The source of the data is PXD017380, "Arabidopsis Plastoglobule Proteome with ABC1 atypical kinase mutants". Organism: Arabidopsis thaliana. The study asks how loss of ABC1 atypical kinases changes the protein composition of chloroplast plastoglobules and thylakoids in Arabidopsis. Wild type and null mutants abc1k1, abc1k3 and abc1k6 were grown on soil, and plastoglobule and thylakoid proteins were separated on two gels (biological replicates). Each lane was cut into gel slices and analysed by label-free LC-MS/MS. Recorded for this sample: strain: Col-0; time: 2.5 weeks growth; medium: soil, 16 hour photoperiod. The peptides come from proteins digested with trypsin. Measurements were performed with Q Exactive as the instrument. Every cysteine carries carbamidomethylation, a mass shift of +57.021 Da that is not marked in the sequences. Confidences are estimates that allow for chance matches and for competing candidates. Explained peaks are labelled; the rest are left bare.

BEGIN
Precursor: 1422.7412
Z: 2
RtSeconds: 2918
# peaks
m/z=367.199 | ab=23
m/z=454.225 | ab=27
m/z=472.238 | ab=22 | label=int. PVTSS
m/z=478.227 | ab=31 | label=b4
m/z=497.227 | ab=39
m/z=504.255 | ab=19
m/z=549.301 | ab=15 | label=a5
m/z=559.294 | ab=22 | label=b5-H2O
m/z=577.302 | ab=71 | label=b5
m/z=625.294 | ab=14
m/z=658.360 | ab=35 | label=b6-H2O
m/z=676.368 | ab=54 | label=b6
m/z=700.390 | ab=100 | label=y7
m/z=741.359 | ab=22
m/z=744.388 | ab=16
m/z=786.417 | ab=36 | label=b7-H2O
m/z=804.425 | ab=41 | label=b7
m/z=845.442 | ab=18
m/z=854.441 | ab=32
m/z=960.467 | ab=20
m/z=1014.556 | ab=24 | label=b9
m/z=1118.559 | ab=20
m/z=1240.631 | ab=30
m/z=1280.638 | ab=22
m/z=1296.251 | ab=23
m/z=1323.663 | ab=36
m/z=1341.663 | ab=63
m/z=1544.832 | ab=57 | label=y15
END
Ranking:
1) TTFQVVQPINGDPFIGSLETPVTSSPL (0.90)
Mods: none
Molecular formula: C129H202N30O42
Theoretical neutral mass: 2843.4593 Da
Precursor mass error: +3.0 ppm
Bond coverage: 7 of 26
Protein's organism: Arabidopsis thaliana
Measured neutral mass: 2843.468 Da
Peptide ends: one end was not made by the enzyme
Order not shown by the fragments: T1-Q4, P8-I9, N10-D12, P13-T20, P21-L27